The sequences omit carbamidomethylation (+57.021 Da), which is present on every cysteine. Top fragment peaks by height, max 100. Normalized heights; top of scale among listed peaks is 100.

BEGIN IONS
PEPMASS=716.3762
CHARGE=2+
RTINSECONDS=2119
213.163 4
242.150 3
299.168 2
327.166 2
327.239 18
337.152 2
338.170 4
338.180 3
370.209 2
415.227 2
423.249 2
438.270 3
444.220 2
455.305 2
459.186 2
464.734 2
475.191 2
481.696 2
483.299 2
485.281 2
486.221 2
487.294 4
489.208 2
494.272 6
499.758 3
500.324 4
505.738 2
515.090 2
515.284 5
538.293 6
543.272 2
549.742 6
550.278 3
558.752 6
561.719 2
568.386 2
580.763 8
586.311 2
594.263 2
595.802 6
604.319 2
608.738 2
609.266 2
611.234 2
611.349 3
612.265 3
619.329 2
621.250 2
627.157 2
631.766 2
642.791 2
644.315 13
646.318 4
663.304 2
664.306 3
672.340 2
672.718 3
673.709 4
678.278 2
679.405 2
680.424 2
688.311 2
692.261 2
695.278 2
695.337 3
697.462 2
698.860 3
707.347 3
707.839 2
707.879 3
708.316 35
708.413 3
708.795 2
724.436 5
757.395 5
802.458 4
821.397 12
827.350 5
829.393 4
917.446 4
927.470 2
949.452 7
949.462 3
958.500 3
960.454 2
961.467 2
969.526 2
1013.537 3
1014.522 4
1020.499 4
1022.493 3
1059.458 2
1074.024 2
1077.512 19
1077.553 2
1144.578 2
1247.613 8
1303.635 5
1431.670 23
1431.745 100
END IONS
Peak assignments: y6 (708.316), y7 +L (821.397), y8 +Q (949.462), y9 +A (1020.499), y10 +G (1077.512), y11²⁺ +L (595.802), y12 +G (1247.613), b3 +LAG (242.150), b6 +LGA (483.299), b7 +Q (611.349), b8 +L (724.436), y6-CH4SO (644.315), precursor (1431.745)
Top candidate: LAGLGAQLPM[Oxidation]GTMR
Match confidence: 60%
Alternatives: LAGLGAQLPMGTM[Oxidation]R [35%]
The peaks do not settle the modification site.

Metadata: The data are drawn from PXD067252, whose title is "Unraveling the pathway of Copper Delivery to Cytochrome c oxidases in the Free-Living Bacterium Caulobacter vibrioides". Sample source (organism): Caulobacter vibrioides NA1000. The sample: strain: NA1000; material: whole cells. Enzyme used for proteolysis: trypsin. Spectra were acquired on timsTOF Pro.